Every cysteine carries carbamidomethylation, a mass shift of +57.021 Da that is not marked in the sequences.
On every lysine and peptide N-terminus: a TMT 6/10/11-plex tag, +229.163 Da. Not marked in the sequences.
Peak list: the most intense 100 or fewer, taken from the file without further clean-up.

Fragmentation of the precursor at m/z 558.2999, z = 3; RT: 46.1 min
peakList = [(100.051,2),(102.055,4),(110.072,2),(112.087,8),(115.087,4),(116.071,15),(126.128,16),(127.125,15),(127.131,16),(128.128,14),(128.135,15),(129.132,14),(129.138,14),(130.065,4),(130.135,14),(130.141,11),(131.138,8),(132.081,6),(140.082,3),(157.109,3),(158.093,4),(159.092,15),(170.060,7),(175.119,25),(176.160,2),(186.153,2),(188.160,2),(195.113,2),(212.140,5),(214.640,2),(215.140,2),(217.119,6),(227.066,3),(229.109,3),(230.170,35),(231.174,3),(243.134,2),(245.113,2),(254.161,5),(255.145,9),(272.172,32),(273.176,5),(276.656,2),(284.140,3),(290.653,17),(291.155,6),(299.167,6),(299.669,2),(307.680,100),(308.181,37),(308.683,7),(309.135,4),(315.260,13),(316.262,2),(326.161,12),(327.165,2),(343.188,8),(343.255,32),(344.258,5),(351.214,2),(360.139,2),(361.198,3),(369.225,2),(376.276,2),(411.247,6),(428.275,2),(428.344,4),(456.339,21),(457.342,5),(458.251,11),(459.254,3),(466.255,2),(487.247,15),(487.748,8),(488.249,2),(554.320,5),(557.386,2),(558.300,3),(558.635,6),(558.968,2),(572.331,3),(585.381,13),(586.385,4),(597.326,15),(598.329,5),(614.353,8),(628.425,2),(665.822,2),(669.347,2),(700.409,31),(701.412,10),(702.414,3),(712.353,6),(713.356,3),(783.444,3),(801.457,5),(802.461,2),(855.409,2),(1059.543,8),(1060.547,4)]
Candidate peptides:
#1 LIEDTE(me)DWRPR | 0.90
PTMs: methylation on E6
Error: -0.3 ppm
Bonds covered: 9 of 10
Protein: PDZ and LIM domain protein 5 (Pdlim5, Q8CI51)
Residues: 264-274
Organism: Mus musculus
Precursor neutral mass: 1671.878 Da
Order taken from the database: E6-D7
Ions assigned: y4++ at 307.680, y4++ 13C at 308.181, cleaved tag at 230.170, y2 at 272.172, b1 at 343.255, b4 at 700.409, y1 at 175.119, b2 at 456.339, tag reporter at 127.131, tag reporter at 126.128, y7++ at 487.247, y4-NH3 at 597.326, tag reporter at 127.125, tag reporter at 128.135, immonium W at 159.092, tag reporter at 129.138, tag reporter at 128.128, tag reporter at 129.132, tag reporter at 130.135, a1 at 315.260, b3 at 585.381, tag reporter at 130.141, b4 13C at 701.412, y2-NH3 at 255.145, b7 at 1059.543, y4 at 614.353, internal WR at 343.188, tag reporter at 131.138, immonium R-NH3 at 112.087, y7++ 13C at 487.748, y4++ 13C2 at 308.683, parent+++ 13C at 558.635, y4-NH3++ at 299.167, y5-NH3 at 712.353, y3-NH3 at 411.247, internal TE(me)-CO at 217.119, y4-NH3 13C at 598.329, y2-H2O at 254.161, b2 13C at 457.342, b5 at 801.457, y2 13C at 273.176, b1 13C at 344.258, b3 13C at 586.385, y1-NH3 at 158.093, immonium E at 102.055, a2 at 428.344, b7 13C at 1060.547, b5-H2O at 783.444, parent+++ at 558.300, cleaved tag 13C at 231.174, b4 13C2 at 702.414, y1-H2O at 157.109, y5-NH3 13C at 713.356, internal DTE(me) at 360.139, y6-NH3 at 855.409, y3++ at 214.640, y4-NH3++ 13C at 299.669, internal IE at 243.134, y3 at 428.275, y7++ 13C2 at 488.249, internal TE(me) at 245.113, parent+++ 13C2 at 558.968, b5 13C at 802.461, y10++ at 665.822, internal IE-CO at 215.140, a1 13C at 316.262

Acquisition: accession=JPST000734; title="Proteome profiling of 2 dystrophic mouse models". Sample from Mus musculus. Experimental condition: strain: C57BL/6 background; material: tibialis anterior muscle; health: mixed: healthy and Duchenne muscular dystrophy models; time: 16 weeks of age; multiplexed genotypes: wild type, mdx, mdx52 (3 mice each); fraction: IEF fraction 49. Protease used: trypsin. Data were collected with HCD fragmentation on Q Exactive.